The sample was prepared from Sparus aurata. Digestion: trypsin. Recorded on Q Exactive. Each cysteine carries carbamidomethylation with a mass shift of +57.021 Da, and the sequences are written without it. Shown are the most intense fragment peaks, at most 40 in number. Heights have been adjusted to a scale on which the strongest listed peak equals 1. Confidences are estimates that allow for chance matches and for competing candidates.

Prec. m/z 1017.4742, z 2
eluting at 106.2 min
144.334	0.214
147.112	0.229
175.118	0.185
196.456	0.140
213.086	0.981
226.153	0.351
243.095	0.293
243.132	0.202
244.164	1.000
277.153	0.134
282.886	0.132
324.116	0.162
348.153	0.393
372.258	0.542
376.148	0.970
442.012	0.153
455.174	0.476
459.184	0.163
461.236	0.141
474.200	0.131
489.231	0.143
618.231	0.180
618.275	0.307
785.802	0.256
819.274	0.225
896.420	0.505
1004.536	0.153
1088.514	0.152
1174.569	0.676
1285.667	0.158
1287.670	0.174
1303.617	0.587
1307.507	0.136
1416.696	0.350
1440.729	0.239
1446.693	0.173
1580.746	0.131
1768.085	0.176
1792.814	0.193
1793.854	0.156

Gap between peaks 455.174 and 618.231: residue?
Peak-to-peak difference 163.057; matches tyrosine (Y), residue mass 163.063.

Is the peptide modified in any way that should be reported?
Yes, report acetylation on the N-terminus.

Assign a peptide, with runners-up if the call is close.
(+42.01)-AEPDYLEGDCDELIKPK
Reliability: 99%

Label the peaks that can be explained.
147.112 -> y1, 213.086 -> internal PD, 226.153 -> y2-H2O, 243.095 -> b2, 243.132 -> internal LE, 244.164 -> y2, 277.153 -> internal YL, 372.258 -> y3, 376.148 -> internal PDY, 455.174 -> b4, 489.231 -> internal PDYL, 618.231 -> b5, 618.275 -> internal PDYLE, 896.420 -> y15²⁺, 1174.569 -> y10, 1303.617 -> y11, 1416.696 -> y12

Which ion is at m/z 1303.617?
Ion y11 is the peak at m/z 1303.617: the last 11 residues (EGDCDELIKPK), charge 1+.